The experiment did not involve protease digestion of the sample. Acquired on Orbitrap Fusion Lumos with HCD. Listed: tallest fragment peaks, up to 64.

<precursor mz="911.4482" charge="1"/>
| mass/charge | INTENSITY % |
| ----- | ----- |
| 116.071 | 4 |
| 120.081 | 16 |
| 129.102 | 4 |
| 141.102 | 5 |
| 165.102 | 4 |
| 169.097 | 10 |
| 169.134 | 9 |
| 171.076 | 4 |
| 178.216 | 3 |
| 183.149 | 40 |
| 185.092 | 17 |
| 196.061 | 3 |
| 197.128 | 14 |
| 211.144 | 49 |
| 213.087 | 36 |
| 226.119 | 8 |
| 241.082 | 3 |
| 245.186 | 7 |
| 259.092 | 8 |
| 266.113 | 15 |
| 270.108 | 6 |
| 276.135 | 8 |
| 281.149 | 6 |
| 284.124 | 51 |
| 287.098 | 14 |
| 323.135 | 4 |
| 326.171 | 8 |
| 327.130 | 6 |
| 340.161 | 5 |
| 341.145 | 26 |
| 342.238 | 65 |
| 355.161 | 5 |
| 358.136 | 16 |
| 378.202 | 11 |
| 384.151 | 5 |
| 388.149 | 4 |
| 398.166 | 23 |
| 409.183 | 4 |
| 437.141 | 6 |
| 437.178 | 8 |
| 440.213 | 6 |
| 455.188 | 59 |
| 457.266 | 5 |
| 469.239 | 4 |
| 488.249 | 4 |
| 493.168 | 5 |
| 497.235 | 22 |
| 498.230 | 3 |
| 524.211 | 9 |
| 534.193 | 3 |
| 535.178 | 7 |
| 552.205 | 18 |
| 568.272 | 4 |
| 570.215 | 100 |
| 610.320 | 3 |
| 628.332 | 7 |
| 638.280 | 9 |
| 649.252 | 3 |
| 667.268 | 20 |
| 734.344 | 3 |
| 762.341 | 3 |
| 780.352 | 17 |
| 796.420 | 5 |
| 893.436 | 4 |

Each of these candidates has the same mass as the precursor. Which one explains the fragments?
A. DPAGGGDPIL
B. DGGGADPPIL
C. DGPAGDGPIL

A, namely DPAGGGDPIL.

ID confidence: 99%
Ion assignments:
internal PA-CO: 141.102
internal PA: 169.097
internal PI-CO: 183.149
a2: 185.092
internal PI: 211.144
b2: 213.087
internal PAG: 226.119
y2: 245.186
internal GDP: 270.108
b3: 284.124
internal GGGD: 287.098
internal DPI: 326.171
internal GGDP: 327.130
internal PAGGG: 340.161
b4: 341.145
y3: 342.238
b5: 398.166
b6-H2O: 437.178
b6: 455.188
y4: 457.266
b7-H2O: 552.205
b7: 570.215
y7-H2O: 610.320
y7: 628.332
b8-H2O: 649.252
b8: 667.268
b9-H2O: 762.341
b9: 780.352
y9: 796.420
precursor-H2O: 893.436